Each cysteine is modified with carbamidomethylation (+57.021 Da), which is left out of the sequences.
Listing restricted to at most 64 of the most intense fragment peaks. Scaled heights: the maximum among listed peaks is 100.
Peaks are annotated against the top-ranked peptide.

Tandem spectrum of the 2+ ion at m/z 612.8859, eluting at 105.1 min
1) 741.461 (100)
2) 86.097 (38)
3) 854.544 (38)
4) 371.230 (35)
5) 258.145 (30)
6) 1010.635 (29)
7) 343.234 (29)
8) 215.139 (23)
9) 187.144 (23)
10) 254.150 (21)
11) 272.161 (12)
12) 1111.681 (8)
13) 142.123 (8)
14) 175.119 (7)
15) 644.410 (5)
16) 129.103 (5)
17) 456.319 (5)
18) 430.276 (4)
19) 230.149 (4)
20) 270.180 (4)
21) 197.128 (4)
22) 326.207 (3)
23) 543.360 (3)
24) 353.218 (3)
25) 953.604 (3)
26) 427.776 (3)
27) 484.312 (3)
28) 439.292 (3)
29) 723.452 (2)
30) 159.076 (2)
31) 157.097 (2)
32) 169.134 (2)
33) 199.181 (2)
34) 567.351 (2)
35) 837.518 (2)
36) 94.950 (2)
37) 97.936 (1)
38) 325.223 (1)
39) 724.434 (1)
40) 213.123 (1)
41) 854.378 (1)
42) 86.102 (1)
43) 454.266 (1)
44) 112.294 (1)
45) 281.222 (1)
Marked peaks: 175.119: y1 +R | 1010.635: y9 | 1111.681: y10 +T | 215.139: b2 +LT | 343.234: b3 +K | 456.319: b4 +I | 741.461: b7 +DAV | 371.230: b7++ | 854.544: b8 +L | 427.776: b8++ | 953.604: b9 +V | 197.128: b2-H2O | 325.223: b3-H2O | 326.207: b3-NH3 | 439.292: b4-NH3 | 723.452: b7-H2O | 724.434: b7-NH3 | 837.518: b8-NH3 | 187.144: a2 | 230.149: int TK | 86.097: immonium L/I
Match: LTKIDAVLVPR
Conf.: likely
Lower-ranked matches: LKTIDAVLVPR [long shot]

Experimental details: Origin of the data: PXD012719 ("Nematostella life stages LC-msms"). The sample was obtained from Nematostella vectensis. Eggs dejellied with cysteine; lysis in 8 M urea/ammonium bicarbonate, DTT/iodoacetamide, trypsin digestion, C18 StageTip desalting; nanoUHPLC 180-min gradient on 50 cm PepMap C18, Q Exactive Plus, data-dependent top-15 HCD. Protease: trypsin. Precursor fragmentation: HCD.